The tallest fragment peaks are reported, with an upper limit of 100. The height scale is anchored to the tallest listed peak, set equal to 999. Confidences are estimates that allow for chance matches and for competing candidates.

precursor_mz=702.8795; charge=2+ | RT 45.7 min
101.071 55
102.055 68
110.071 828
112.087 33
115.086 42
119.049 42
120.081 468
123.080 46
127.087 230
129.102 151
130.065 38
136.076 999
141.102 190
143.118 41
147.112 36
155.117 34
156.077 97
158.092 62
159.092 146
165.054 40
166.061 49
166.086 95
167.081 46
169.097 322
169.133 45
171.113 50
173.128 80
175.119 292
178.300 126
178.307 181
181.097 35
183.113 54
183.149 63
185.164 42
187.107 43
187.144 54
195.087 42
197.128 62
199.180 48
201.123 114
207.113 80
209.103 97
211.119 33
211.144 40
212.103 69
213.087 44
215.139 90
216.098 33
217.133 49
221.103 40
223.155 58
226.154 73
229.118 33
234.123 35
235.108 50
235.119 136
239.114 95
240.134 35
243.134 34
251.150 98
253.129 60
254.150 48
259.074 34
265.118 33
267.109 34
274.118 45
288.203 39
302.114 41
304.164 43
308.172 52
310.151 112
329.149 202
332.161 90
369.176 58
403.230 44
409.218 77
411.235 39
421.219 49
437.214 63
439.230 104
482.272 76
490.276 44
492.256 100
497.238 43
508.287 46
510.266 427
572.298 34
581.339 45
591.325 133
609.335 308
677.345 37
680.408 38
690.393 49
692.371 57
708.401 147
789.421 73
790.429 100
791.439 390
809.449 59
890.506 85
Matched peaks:
- 166.086: y(1)
- 329.149: y(2)
- 497.238: y(4)
- 201.123: b(2)
- 439.230: b(4)
- 510.266: b(5)
- 609.335: b(6)
- 708.401: b(7)
- 809.449: b(8)
- 183.113: b(2)-18
- 421.219: b(4)-18
- 492.256: b(5)-18
- 591.325: b(6)-18
- 690.393: b(7)-18
- 791.439: b(8)-18
- 890.506: b(9)-18
- 173.128: a(2)
- 411.235: a(4)
- 482.272: a(5)
- 581.339: a(6)
- 680.408: a(7)
- 141.102: internal PA-28
- 143.118: internal AV-28
- 169.097: internal PA
- 169.133: internal VP-28
- 171.113: internal AV
- 197.128: internal VP
- 207.113: internal AY-28
- 209.103: internal HA
- 211.119: internal TH-28
- 221.103: internal TH-18
- 235.108: internal AY
- 239.114: internal TH
- 308.172: internal HAV
- 310.151: internal THA
- 332.161: internal PAY
- 409.218: internal VTHA
- 110.071: imm H
- 120.081: imm F
- 136.076: imm Y
Suggested sequence: TVTHAVVTVPAYF - 0.99
PTMs: none; Formula: C67H101N15O18; Theoretical neutral mass: 1403.7449 Da; Intensity explained: 62%; Bond coverage: 9 of 12; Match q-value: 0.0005; Measured neutral mass: 1403.744 Da; Specificity: one end was not made by the enzyme

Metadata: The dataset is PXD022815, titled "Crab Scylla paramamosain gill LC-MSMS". Taxon: Scylla paramamosain. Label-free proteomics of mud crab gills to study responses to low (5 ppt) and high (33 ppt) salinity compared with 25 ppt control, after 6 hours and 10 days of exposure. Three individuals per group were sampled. The protease used was trypsin. How were the spectra acquired? On Orbitrap Fusion Lumos, using HCD.